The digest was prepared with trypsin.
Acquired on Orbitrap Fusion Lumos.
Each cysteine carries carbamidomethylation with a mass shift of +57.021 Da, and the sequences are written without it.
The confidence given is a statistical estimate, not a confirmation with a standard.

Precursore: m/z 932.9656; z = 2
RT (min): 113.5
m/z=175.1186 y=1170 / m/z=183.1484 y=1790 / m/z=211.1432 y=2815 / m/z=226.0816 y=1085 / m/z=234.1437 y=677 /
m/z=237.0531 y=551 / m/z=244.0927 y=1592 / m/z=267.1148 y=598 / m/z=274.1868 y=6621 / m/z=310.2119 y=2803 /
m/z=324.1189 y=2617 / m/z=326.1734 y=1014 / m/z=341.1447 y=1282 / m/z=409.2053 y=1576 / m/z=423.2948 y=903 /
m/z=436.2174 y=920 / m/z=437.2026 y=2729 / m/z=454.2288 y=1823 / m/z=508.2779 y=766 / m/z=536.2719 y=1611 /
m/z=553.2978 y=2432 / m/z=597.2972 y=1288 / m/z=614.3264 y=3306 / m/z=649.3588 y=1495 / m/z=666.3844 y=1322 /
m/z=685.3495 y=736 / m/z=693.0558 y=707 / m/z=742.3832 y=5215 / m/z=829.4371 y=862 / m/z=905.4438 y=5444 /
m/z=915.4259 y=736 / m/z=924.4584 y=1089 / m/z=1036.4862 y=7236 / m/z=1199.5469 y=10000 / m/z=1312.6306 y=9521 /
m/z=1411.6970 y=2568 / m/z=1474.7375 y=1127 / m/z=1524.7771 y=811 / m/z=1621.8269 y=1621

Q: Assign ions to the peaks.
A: 175.1186 = y1 | 183.1484 = int PL-28 | 211.1432 = int PL | 226.0816 = b2-18 | 244.0927 = b2 | 274.1868 = y2 | 310.2119 = int PLV | 324.1189 = b3-17 | 341.1447 = b3 | 423.2948 = int PLVL | 436.2174 = b4-18 | 437.2026 = b4-17 | 454.2288 = b4 | 536.2719 = b5-17 | 553.2978 = b5 | 597.2972 = y5-17 | 614.3264 = y5 | 649.3588 = b6-17 | 666.3844 = b6 | 742.3832 = y7 | 829.4371 = b7 | 905.4438 = y8 | 924.4584 = precursor-17^2 | 1036.4862 = y9 | 1199.5469 = y10 | 1312.6306 = y11 | 1411.6970 = y12 | 1524.7771 = y13 | 1621.8269 = y14

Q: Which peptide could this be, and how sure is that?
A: QDPLVLYMYGAPQDVR, 0.99

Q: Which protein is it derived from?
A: FYVE, RhoGEF and PH domain-containing protein 4 (FGD4, Q96M96), residues 669 to 684.

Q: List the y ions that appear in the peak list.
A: y1, y2, y5, y7, y8, y9, y10, y11, y12, y13 and y14.